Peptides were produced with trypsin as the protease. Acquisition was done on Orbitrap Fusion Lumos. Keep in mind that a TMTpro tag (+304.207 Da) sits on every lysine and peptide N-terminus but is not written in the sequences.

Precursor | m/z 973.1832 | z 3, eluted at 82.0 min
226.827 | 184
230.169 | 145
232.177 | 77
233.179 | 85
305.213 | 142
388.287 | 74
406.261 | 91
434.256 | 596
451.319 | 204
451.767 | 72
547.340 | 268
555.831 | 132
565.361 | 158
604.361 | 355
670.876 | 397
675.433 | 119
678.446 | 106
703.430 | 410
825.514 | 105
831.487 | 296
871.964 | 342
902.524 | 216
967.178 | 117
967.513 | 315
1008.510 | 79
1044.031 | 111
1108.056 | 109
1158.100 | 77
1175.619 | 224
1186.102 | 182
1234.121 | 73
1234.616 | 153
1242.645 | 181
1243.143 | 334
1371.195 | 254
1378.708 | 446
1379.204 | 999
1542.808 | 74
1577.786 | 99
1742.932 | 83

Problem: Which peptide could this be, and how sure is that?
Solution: ELGVQAASDTVSDTEREFLNK 0.99

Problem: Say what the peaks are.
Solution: 451.319 -> y1+, 565.361 -> y2+, 678.446 -> y3+, 825.514 -> y4+, 555.831 -> y6++, 670.876 -> y8++, 1542.808 -> y10+, 1742.932 -> y12+, 871.964 -> y12++, 1008.510 -> y15++, 1044.031 -> y16++, 1108.056 -> y17++, 1186.102 -> y19++, 1242.645 -> y20++, 434.256 -> b1+, 547.340 -> b2+, 604.361 -> b3+, 703.430 -> b4+, 831.487 -> b5+, 902.524 -> b6+, 1175.619 -> b9+, 1577.786 -> b13+, 1234.121 -> b20++, 406.261 -> a1+, 675.433 -> a4+, 967.178 -> precursor-H2O+++, 967.513 -> precursor-NH3+++, 305.213 -> whole tag, 1234.616 -> b20++ 13C, 1243.143 -> y20++ 13C

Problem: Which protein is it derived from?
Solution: Flagellin (B9G79_15400, A0A1Z3NBK6), residues 94 to 114; it is shared, with other genes numbering 1.